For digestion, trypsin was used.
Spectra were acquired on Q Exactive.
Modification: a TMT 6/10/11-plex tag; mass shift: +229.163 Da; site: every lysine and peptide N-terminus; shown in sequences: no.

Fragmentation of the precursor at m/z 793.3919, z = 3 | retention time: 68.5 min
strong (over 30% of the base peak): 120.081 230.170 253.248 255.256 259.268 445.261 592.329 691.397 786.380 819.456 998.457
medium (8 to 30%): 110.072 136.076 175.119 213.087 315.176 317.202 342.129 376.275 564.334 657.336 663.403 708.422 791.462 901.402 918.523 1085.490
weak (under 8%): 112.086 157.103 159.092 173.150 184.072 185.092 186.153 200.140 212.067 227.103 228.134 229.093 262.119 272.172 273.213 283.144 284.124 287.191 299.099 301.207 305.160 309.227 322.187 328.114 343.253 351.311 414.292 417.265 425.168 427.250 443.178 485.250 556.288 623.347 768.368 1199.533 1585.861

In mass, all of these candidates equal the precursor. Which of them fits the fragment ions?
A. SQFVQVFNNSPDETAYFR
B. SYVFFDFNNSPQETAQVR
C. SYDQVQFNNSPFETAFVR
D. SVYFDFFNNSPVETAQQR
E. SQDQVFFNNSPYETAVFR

A: SQFVQVFNNSPDETAYFR.

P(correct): 99%
Peak assignments:
| m/z | ion |
|---|---|
| 592.329 | b3 |
| 819.456 | b5 |
| 691.397 | b4 |
| 120.081 | imm. F |
| 230.170 | tag ion |
| 445.261 | b2 |
| 998.457 | y8 |
| 786.380 | y6 |
| 175.119 | y1 |
| 564.334 | a3 |
| 791.462 | a5 |
| 918.523 | b6 |
| 136.076 | imm. Y |
| 657.336 | y5 |
| 901.402 | y7 |
| 663.403 | a4 |
| 213.087 | int. PD |
| 317.202 | b1 |
| 342.129 | int. PDE |
| 1085.490 | y9 |
| 417.265 | a2 |
| 556.288 | y4 |
| 322.187 | y2 |
| 485.250 | y3 |
| 768.368 | y6-H2O |
| 305.160 | y2-NH3 |
| 1199.533 | y10 |
| 228.134 | int. VQ |
| 262.119 | int. FN |
| 229.093 | int. NN |
| 112.086 | imm. R-NH3 |
| 427.250 | b2-H2O |
| 185.092 | int. SP |
| 443.178 | int. PDET |
| 200.140 | int. VQ-CO |